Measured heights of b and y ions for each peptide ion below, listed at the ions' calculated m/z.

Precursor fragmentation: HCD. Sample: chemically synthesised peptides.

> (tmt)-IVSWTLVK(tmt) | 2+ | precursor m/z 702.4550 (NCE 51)
* 343.254 = 100 (b1)
* 376.276 = 40 (y1)
* 442.323 = 45 (b2)
* 475.344 = 18 (y2)
* 529.355 = 39 (b3)
* 588.428 = 7 (y3)
* 689.476 = 4 (y4)
* 715.434 = 8 (b4)
* 816.482 = 6 (b5)

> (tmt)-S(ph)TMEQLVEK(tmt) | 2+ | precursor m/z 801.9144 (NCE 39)
* 376.276 = 100 (y1)
* 397.169 = 17 (b1)
* 498.216 = 3 (b2)
* 505.318 = 66 (y2)
* 604.387 = 48 (y3)
* 629.257 = 3 (b3)
* 717.471 = 28 (y4)
* 758.299 = 9 (b4)
* 845.529 = 13 (y5)
* 886.358 = 7 (b5)
* 974.572 = 10 (y6)
* 1105.612 = 6 (y7)
* 1206.660 = 5 (y8)

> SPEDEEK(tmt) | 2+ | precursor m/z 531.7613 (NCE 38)
* 185.092 = 56 (b2)
* 314.135 = 21 (b3)
* 376.276 = 100 (y1)
* 429.162 = 18 (b4)
* 488.245 = 45 (y6 2+)
* 505.318 = 76 (y2)
* 634.361 = 50 (y3)
* 749.388 = 93 (y4)
* 878.430 = 59 (y5)

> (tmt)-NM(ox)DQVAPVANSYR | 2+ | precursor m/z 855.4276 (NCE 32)
* 175.119 = 40 (y1)
* 344.213 = 40 (b1)
* 606.275 = 40 (b3)
* 806.416 = 80 (y7)
* 833.402 = 20 (b5)
* 877.453 = 60 (y8)
* 904.440 = 40 (b6)
* 976.521 = 40 (y9)
* 1104.580 = 100 (y10)
* 1219.607 = 20 (y11)

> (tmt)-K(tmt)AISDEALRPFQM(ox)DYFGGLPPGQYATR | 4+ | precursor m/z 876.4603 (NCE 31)
* 175.119 = 4 (y1)
* 329.736 = 2 (b2 2+)
* 347.204 = 2 (y3)
* 386.278 = 6 (b3 2+)
* 396.704 = 8 (y7 2+)
* 445.230 = 100 (y8 2+)
* 487.308 = 10 (b5 2+)
* 551.829 = 2 (b6 2+)
* 587.348 = 2 (b7 2+)
* 643.890 = 2 (b8 2+)
* 693.043 = 20 (b14 3+)
* 695.347 = 4 (y6)
* 721.940 = 2 (b9 2+)
* 747.398 = 16 (b15 3+)
* 792.400 = 28 (y7)
* 796.421 = 12 (b16 3+)
* 815.428 = 14 (b17 3+)
* 834.435 = 38 (b18 3+)
* 889.453 = 90 (y8)
* 973.608 = 2 (b5)
* 1002.537 = 2 (y9)
* 1039.061 = 8 (b14 2+)
* 1059.558 = 4 (y10)
* 1116.580 = 24 (y11)
* 1120.593 = 8 (b15 2+)
* 1194.127 = 4 (b16 2+)
* 1222.638 = 4 (b17 2+)
* 1251.149 = 28 (b18 2+)
* 1263.648 = 6 (y12)
* 1265.613 = 4 (y22 2+)
* 1307.691 = 28 (b19 2+)
* 1366.642 = 2 (y24 2+)
* 1426.711 = 4 (y13)

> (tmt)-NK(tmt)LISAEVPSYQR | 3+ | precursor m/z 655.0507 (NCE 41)
* 175.119 = 40 (y1)
* 303.178 = 6 (y2)
* 325.666 = 4 (y5 2+)
* 344.213 = 14 (b1)
* 351.239 = 45 (b2 2+)
* 407.781 = 53 (b3 2+)
* 464.323 = 33 (b4 2+)
* 466.241 = 6 (y3)
* 507.839 = 33 (b5 2+)
* 543.358 = 34 (b6 2+)
* 553.273 = 9 (y4)
* 607.879 = 100 (b7 2+)
* 650.326 = 54 (y5)
* 657.413 = 35 (b8 2+)
* 701.471 = 5 (b2)
* 705.940 = 1 (b9 2+)
* 749.394 = 29 (y6)
* 810.470 = 5 (y12 2+)
* 814.555 = 6 (b3)
* 878.437 = 10 (y7)
* 895.017 = 4 (b12 2+)
* 927.639 = 4 (b4)
* 949.474 = 13 (y8)
* 1014.671 = 3 (b5)
* 1036.506 = 43 (y9)
* 1085.708 = 4 (b6)
* 1149.590 = 19 (y10)
* 1214.751 = 10 (b7)
* 1262.674 = 9 (y11)
* 1313.819 = 3 (b8)

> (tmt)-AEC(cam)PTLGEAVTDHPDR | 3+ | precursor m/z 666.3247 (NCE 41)
* 175.119 = 42 (y1)
* 262.632 = 6 (y4 2+)
* 290.146 = 5 (y2)
* 301.207 = 12 (b1)
* 370.670 = 2 (y6 2+)
* 387.199 = 34 (y3)
* 430.250 = 40 (b2)
* 524.258 = 100 (y4)
* 590.281 = 98 (b3)
* 639.284 = 6 (y5)
* 687.333 = 5 (b4)
* 740.332 = 20 (y6)
* 788.381 = 40 (b5)
* 839.401 = 13 (y7)
* 901.465 = 8 (b6)
* 910.438 = 14 (y8)
* 958.487 = 12 (b7)
* 1039.480 = 2 (y9)
* 1087.529 = 8 (b8)
* 1096.502 = 24 (y10)
* 1158.566 = 5 (b9)
* 1209.586 = 5 (y11)